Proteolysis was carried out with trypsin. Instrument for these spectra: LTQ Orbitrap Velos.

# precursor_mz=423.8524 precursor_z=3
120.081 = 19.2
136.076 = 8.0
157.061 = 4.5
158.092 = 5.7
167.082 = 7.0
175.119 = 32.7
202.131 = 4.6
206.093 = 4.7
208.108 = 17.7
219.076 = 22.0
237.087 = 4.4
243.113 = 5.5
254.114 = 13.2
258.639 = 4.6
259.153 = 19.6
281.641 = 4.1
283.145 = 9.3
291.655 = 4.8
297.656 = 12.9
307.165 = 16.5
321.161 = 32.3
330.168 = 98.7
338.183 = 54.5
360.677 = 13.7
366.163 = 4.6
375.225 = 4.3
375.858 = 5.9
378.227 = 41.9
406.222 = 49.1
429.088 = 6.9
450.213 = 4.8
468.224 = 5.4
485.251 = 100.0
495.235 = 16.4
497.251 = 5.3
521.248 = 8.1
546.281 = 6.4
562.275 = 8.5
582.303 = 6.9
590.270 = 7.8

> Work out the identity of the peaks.
175.119 → y1 +R
338.183 → y2 +Y
485.251 → y3 +F
582.303 → y4 +P
291.655 → y4++
202.131 → b1 +(itraq4)-G
259.153 → b2 +G
406.222 → b3 +F
521.248 → b4 +D
158.092 → y1-NH3
468.224 → y3-NH3
283.145 → y4-NH3++
590.270 → b5-H3PO4
378.227 → a3
120.081 → immonium F
136.076 → immonium Y

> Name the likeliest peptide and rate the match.
1. (itraq4)-GGFDS(ph)PFYR (confidence 0.99)